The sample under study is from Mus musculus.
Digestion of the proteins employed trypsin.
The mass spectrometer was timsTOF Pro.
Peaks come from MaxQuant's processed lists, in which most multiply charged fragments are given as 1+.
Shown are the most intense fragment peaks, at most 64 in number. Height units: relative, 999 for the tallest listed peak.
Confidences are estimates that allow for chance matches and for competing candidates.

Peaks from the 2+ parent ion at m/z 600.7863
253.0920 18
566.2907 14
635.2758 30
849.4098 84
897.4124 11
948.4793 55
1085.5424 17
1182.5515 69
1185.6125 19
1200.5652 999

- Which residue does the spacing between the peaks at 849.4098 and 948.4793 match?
  A residue mass of 99.0684, that of valine (V), matches the observed gap of 99.0695.

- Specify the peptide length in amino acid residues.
  Its length is 9 residues.

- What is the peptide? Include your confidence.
  DHVK(hib)AMEER (confidence 0.90)

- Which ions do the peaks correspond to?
  prec (1200.57); y6 (849.41); y7 (948.48); y5 (635.28); b2 (253.09); y8 (1085.54); b4 (566.29); b7 (897.41)

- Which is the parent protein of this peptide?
  Acyl-coenzyme A thioesterase 9, mitochondrial (Acot9, Q9R0X4), residues 55 to 63.

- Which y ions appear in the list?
  y5, y6, y7 and y8.